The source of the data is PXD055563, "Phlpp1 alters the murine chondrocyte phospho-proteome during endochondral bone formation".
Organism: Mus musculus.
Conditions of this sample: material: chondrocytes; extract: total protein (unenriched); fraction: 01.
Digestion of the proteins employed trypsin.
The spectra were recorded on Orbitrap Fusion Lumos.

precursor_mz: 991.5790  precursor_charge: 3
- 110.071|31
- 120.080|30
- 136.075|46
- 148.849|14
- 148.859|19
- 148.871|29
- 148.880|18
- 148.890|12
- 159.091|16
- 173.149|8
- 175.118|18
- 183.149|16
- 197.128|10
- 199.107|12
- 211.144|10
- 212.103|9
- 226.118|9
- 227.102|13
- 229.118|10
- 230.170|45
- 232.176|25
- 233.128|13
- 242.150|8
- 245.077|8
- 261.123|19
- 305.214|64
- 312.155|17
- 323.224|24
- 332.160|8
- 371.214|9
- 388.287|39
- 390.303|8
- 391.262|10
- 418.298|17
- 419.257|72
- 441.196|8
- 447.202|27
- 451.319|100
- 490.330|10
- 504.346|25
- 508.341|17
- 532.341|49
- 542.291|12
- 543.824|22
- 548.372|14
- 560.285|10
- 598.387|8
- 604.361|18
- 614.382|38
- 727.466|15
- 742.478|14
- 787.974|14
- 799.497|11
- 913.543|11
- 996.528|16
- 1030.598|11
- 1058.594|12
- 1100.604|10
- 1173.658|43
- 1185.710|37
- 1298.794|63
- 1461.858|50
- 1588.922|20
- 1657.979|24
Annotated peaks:
451.319,y1
614.382,y2
727.466,y3
913.543,y4
1173.658,y6
419.257,b1
532.341,b2
742.478,b4
799.497,b5
1100.604,b7
1030.598,b13 2+
391.262,a1
504.346,a2
447.202,int(PYW)
560.285,int(IPYW)
136.075,imm(Y)
159.091,imm(W)
305.214,whole tag
Putative IDs:
1. [TMTpro]-NLPLGWDGK[TMTpro]PIPYWLYK[TMTpro], 0.99
Modified residues: a TMTpro tag on the N-terminus, a TMTpro tag on K9 and a TMTpro tag on K17; Calculated monoisotopic mass: 2971.7146 Da; Share of listed intensity explained: 40%; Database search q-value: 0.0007; Source protein: Splicing factor 3A subunit 3 (Sf3a3, Q9D554); Residues: 382-398; Neutral mass: 2971.715 Da